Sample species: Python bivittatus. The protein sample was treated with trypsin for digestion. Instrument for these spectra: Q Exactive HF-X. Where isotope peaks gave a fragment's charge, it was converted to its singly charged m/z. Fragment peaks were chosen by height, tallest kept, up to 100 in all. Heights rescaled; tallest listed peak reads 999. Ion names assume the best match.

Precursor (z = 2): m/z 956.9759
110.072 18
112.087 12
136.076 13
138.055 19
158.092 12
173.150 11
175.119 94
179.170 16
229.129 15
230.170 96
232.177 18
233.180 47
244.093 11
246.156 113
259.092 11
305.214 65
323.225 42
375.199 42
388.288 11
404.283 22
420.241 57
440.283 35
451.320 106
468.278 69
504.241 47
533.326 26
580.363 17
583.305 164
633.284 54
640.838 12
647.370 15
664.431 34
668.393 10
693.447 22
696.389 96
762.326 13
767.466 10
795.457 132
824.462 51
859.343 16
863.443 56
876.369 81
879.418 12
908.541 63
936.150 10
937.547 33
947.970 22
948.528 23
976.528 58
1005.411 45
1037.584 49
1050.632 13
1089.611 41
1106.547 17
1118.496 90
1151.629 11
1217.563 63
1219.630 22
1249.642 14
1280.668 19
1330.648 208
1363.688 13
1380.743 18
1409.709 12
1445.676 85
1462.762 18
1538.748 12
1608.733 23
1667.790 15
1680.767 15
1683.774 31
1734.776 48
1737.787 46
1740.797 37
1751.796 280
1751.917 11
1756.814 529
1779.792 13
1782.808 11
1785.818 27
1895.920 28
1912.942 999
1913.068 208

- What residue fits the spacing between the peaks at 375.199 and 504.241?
  Observed 129.042, residue mass 129.043, matched to glutamate (E).

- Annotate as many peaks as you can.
  175.119 (y1+), 246.156 (y2+), 375.199 (y3+), 504.241 (y4+), 633.284 (y5+), 762.326 (y6+), 876.369 (y7+), 1005.411 (y8+), 1118.496 (y9+), 1217.563 (y10+), 1330.648 (y11+), 1445.676 (y12+), 468.278 (b1+), 583.305 (b2+), 696.389 (b3+), 795.457 (b4+), 908.541 (b5+), 1037.584 (b6+), 1151.629 (b7+), 1280.668 (b8+), 1409.709 (b9+), 1538.748 (b10+), 1667.790 (b11+), 158.092 (y1-NH3+), 229.129 (y2-NH3+), 859.343 (y7-NH3+), 440.283 (a1+), 668.393 (a3+), 767.466 (a4+), 947.970 (p-H2O++), 1912.942 (p+), 112.087 (imm R-NH3), 136.076 (imm Y), 305.214 (intact tag)

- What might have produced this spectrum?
  (+304.21)-YDLVLENEEEEAR
Estimated probability: 99%
Could also be: -

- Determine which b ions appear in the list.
  b1, b2, b3, b4, b5, b6, b7, b8, b9, b10 and b11.

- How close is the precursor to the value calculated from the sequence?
  The theoretical m/z is 956.9766, which gives an error of -0.7 ppm.